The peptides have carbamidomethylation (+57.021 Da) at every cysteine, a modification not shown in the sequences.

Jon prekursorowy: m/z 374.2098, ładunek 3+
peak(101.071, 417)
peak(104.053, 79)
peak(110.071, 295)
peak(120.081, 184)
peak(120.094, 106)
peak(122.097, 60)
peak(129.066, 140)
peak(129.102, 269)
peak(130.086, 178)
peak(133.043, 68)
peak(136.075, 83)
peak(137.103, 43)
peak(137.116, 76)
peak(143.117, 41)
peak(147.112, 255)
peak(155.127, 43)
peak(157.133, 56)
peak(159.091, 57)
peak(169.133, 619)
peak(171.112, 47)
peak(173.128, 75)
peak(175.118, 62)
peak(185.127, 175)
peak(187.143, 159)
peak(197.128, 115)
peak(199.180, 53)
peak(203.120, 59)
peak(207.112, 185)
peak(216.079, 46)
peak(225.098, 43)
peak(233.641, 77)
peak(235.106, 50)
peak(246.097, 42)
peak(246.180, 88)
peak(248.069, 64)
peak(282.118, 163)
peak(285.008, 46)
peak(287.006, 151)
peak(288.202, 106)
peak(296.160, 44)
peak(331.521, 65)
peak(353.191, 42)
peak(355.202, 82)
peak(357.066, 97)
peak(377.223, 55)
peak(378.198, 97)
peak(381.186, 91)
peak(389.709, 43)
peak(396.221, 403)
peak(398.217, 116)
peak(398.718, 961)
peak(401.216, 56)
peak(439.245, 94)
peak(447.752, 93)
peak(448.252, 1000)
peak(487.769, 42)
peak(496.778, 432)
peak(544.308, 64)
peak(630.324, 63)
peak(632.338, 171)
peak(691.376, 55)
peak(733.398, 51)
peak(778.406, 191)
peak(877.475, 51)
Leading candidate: GAPVSFR[Label:13C(6)15N(4)]PGGR[Label:13C(6)15N(4)]
Match probability: 99%
Not ruled out: nothing close
Chemical formula: C36[13C]12H77N9[15N]8O13
Mass error: +2.1 ppm
Intensity explained: 54%
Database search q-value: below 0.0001
Protein match: Nucleolar MIF4G domain-containing protein 1 (NOM1, Q5C9Z4)
Protein positions: 69-79
Observed mass: 1119.608 Da
Order not fixed by the main ion series: G1-A2, F6-R7, P8-G10
Marked peaks:
peak(101.071, 417) a2
peak(104.053, 79) n/a
peak(110.071, 295) n/a
peak(120.081, 184) imm. F
peak(120.094, 106) n/a
peak(122.097, 60) n/a
peak(129.066, 140) b2
peak(129.102, 269) n/a
peak(130.086, 178) n/a
peak(133.043, 68) n/a
peak(136.075, 83) n/a
peak(137.103, 43) n/a
peak(137.116, 76) n/a
peak(143.117, 41) n/a
peak(147.112, 255) n/a
peak(155.127, 43) n/a
peak(157.133, 56) n/a
peak(159.091, 57) n/a
peak(169.133, 619) PV-CO internal
peak(171.112, 47) n/a
peak(173.128, 75) n/a
peak(175.118, 62) n/a
peak(185.127, 175) y1
peak(187.143, 159) n/a
peak(197.128, 115) PV internal
peak(199.180, 53) n/a
peak(203.120, 59) n/a
peak(207.112, 185) SF-CO internal
peak(216.079, 46) n/a
peak(225.098, 43) n/a
peak(233.641, 77) n/a
peak(235.106, 50) SF internal
peak(246.097, 42) n/a
peak(246.180, 88) n/a
peak(248.069, 64) n/a
peak(282.118, 163) n/a
peak(285.008, 46) n/a
peak(287.006, 151) n/a
peak(288.202, 106) n/a
peak(296.160, 44) n/a
peak(331.521, 65) y9^3
peak(353.191, 42) n/a
peak(355.202, 82) y6^2
peak(357.066, 97) n/a
peak(377.223, 55) n/a
peak(378.198, 97) n/a
peak(381.186, 91) n/a
peak(389.709, 43) y7-H2O^2
peak(396.221, 403) y4
peak(398.217, 116) n/a
peak(398.718, 961) y7^2
peak(401.216, 56) SFR[Label:13C(6)15N(4)] internal
peak(439.245, 94) y8-H2O^2
peak(447.752, 93) n/a
peak(448.252, 1000) y8^2
peak(487.769, 42) y9-H2O^2
peak(496.778, 432) y9^2
peak(544.308, 64) n/a
peak(630.324, 63) n/a
peak(632.338, 171) n/a
peak(691.376, 55) n/a
peak(733.398, 51) n/a
peak(778.406, 191) n/a
peak(877.475, 51) n/a

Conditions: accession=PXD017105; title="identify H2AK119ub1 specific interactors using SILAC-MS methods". The analysed material came from Homo sapiens. Experimental condition: strain: HEK293T; material: nuclear extract pull-down; extract: mononucleosome pull-down, in-gel digest; bait: H2AK119ub1 mononucleosome and unmodified H2A mononucleosome mixed. Peptides were produced with trypsin as the protease. MS instrument: Q Exactive | fragmentation: HCD.